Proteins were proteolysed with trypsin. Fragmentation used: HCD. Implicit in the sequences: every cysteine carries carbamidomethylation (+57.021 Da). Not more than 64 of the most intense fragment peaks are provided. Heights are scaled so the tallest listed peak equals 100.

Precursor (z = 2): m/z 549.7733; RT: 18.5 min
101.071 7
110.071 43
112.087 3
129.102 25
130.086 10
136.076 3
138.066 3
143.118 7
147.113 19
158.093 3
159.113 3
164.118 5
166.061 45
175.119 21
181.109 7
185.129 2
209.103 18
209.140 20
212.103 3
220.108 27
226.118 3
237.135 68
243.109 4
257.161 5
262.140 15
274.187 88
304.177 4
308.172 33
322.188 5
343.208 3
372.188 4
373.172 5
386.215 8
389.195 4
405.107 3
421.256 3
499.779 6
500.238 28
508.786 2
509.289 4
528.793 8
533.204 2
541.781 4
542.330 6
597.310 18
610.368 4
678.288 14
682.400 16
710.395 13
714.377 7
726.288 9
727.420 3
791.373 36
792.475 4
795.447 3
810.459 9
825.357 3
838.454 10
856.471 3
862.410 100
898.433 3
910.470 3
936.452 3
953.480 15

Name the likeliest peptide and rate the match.
VHAIQ[Deamidated]CDVR - near certain

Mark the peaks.
862.410 = y7, 274.187 = y2, 237.135 = b2, 110.071 = immonium H, 791.373 = y6, 308.172 = b3, 500.238 = y8²⁺, 175.119 = y1, 209.140 = a2, 209.103 = int HA, 678.288 = y5, 181.109 = int HA-CO, 322.188 = int HAI, 257.161 = y2-NH3, 372.188 = y3-NH3, 825.357 = b7, 112.087 = immonium R-NH3, 405.107 = int Q[Deamidated]CD, 421.256 = b4, 158.093 = y1-NH3, 185.129 = int AI